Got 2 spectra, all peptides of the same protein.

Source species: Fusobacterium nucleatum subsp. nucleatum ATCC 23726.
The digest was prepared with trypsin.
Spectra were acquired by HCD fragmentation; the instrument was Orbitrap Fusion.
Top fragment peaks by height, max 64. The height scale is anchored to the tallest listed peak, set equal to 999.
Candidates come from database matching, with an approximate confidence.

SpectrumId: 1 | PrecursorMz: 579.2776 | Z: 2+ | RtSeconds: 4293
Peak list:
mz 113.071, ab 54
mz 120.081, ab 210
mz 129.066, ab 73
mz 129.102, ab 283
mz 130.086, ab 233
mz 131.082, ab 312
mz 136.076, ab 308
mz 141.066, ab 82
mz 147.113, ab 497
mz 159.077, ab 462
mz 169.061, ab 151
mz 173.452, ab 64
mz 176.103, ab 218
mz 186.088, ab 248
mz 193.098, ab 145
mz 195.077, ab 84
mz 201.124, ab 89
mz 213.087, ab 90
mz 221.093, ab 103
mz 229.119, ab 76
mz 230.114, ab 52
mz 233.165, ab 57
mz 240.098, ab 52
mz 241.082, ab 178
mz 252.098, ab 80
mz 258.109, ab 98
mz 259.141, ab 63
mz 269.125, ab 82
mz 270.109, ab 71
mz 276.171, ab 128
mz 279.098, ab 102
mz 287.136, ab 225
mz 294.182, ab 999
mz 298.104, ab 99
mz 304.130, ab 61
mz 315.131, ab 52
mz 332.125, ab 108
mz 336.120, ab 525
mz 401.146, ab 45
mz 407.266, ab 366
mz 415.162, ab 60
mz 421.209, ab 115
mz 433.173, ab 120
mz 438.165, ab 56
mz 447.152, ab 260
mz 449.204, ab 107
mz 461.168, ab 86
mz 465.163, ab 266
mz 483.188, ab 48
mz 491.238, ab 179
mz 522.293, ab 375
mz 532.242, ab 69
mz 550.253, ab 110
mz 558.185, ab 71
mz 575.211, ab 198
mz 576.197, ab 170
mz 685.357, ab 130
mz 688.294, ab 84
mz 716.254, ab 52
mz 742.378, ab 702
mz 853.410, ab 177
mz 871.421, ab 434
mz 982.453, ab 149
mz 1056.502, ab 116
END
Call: TGQEGYDIFK
Confidence: very strong, 99%
Annotation: 120.081 immonium F, 129.102 y1-H2O, 130.086 y1-NH3, 131.082 a2, 136.076 immonium Y, 141.066 b2-H2O, 147.113 y1, 159.077 b2, 186.088 internal GQ, 193.098 internal GY-CO, 201.124 internal DI-CO, 221.093 internal GY, 229.119 internal DI, 230.114 internal QE-CO, 240.098 internal QE-H2O, 258.109 internal QE, 259.141 a3, 269.125 b3-H2O, 270.109 b3-NH3, 276.171 y2-H2O, 279.098 internal YD, 287.136 b3, 294.182 y2, 315.131 internal GQE, 336.120 internal GYD, 407.266 y3, 449.204 internal GYDI, 465.163 internal EGYD, 491.238 y8-H2O^2, 522.293 y4, 685.357 y5, 742.378 y6, 853.410 y7-H2O, 871.421 y7, 982.453 y8-NH3, 1056.502 y9

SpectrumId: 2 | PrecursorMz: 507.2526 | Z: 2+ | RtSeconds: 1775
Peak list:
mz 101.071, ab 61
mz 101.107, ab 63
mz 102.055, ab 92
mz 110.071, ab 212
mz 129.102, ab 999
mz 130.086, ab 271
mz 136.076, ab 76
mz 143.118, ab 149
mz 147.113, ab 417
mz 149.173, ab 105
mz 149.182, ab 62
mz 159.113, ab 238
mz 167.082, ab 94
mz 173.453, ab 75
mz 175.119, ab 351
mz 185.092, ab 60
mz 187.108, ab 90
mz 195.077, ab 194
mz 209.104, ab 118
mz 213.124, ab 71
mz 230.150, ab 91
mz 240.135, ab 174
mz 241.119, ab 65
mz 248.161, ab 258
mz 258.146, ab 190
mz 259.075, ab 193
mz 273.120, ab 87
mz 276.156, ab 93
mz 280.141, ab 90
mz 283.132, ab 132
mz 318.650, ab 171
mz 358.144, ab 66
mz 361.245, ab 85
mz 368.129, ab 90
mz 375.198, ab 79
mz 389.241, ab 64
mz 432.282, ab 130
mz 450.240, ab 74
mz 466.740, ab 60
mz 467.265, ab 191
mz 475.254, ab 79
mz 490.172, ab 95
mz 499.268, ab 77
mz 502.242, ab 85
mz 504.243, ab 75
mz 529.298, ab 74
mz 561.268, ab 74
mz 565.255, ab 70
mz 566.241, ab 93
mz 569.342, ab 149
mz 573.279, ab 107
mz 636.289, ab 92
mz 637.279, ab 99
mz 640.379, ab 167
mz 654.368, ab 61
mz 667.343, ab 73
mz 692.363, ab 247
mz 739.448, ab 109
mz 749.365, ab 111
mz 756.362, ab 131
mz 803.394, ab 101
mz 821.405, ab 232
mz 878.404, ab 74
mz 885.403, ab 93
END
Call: KEYGM[Oxidation]IEK
Confidence: very strong, 99%
Annotation: 101.107 a1, 102.055 immonium E, 129.102 y1-H2O, 130.086 y1-NH3, 136.076 immonium Y, 147.113 y1, 230.150 a2, 240.135 b2-H2O, 241.119 b2-NH3, 258.146 b2, 276.156 y2, 389.241 y3, 475.254 precursor-CH4SO^2, 529.298 y5-CH4SO, 561.268 b5-CH4SO, 692.363 y6-CH4SO, 756.362 y6, 803.394 b7-CH4SO, 821.405 y7-CH4SO, 885.403 y7

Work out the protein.
Small ribosomal subunit protein uS7 (rpsG, Q8RIM0).

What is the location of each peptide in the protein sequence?
TGQEGYDIFK (54-63), KEYGMIEK (112-119).

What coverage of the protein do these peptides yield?
12% of the sequence (18 out of 156 residues).